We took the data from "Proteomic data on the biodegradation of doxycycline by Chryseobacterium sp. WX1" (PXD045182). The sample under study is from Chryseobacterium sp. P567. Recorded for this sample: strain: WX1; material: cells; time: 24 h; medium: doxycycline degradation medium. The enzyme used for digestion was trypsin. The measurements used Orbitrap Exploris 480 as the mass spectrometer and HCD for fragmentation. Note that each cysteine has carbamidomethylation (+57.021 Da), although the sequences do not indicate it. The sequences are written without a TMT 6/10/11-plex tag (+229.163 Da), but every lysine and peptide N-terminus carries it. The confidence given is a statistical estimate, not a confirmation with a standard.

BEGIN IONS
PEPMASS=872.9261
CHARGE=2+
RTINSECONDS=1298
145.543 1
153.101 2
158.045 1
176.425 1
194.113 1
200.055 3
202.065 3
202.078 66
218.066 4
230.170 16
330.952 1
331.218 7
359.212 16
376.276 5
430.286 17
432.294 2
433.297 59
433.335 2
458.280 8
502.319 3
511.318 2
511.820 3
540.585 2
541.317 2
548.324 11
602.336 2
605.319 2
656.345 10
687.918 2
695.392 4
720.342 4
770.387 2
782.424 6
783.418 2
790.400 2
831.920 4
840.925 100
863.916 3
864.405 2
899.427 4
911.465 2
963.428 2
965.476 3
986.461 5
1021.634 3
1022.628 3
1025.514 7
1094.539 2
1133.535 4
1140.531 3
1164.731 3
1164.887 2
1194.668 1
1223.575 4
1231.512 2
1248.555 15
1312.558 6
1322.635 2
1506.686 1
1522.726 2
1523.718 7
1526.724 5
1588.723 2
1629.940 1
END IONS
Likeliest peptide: EVM[Oxidation]DNESFN[Deamidated]GK [confident, 99%]
Modified residues: oxidation on M3 and deamidation on N9
Theoretical neutral mass: 1743.8391 Da
Share of listed intensity explained: 69%
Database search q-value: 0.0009
Observed mass: 1743.838 Da
Order not shown by the fragments: none
Peak identities:
  840.93 precursor-CH4SO^2+
  433.30 y2
  430.29 a2
  359.21 b1
  230.17 whole tag
  1248.56 b9-CH4SO
  548.32 y3
  656.35 b4-CH4SO
  458.28 b2
  1025.51 y7
  331.22 a1
  782.42 y5
  1312.56 b9
  986.46 b7-CH4SO
  376.28 y1
  720.34 b4
  1223.58 y9-CH4SO
  695.39 y4
  899.43 b6-CH4SO
  1133.54 b8-CH4SO
  863.92 precursor-H2O^2+
  1140.53 y8
  541.32 b3-CH4SO
  864.41 precursor-NH3^2+
  963.43 b6
  770.39 b5-CH4SO
  911.47 y6
  1322.64 y10-CH4SO
  605.32 b3